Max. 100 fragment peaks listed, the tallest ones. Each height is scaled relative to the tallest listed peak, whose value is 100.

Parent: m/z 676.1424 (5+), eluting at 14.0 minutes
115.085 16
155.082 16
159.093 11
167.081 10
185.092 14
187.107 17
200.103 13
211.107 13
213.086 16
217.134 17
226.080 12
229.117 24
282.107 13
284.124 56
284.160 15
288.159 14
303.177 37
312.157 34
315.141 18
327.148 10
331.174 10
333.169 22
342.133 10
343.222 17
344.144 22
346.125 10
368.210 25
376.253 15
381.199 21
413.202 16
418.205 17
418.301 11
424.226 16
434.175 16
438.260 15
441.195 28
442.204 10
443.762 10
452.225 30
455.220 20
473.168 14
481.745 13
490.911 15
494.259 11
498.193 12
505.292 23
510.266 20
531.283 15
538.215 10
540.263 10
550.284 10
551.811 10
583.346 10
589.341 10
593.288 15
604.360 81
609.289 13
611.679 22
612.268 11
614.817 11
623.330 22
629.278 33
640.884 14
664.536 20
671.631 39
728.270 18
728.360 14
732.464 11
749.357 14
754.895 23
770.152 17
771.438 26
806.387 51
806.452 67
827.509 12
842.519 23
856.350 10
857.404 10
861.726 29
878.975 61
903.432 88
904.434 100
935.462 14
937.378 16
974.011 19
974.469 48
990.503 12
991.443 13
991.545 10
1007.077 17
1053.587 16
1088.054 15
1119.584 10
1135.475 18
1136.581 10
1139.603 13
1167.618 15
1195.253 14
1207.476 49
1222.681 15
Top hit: (tmtpro)-AEVMAPDVEVSLPSVETDVQAPGSMLDGAR selected as M+2, probability 0.90
Formula: C137[13C]7H237N35[15N]2O51S2
Calculated mass: 3373.6706 Da
Bonds covered: 11 of 29
Source protein: Protein AHNAK2 (AHNAK2, Q8IVF2)
Residues: 4580-4609
Taxon: Homo sapiens
Precursor neutral mass: 3375.676 Da (M+2 peak)
Residues the ladder does not order: M4-A5, P6-Q20, S24-M25, G28-R30
Marked peaks: 284.124 (internal APD), 284.160 (internal PSV), 303.177 (y3), 312.157 (internal PDV), 344.144 (internal DVE), 346.125 (internal ETD), 376.253 (b1), 413.202 (internal PSVE), 418.205 (y4), 441.195 (internal PDVE), 452.225 (y9^2), 505.292 (b2), 531.283 (y5), 540.263 (internal PDVEV), 604.360 (b3), 629.278 (internal PSVETD), 749.357 (y7), 806.387 (y8), 806.452 (b5), 903.432 (y9), 904.434 (y9 13C), 974.469 (y10)

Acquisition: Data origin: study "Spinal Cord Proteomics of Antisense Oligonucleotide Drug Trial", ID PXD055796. Organism(s): Homo sapiens. Urea lysis, LysC/trypsin digestion, HLB desalting, TMT labelling with a pooled internal standard per batch, high-pH reversed-phase offline fractionation, nano C18 180-min gradient, data-dependent HCD MS/MS on Orbitrap Astral. The proteins had been digested by trypsin. The mass spectrometer used was Orbitrap Astral, with HCD as the fragmentation method.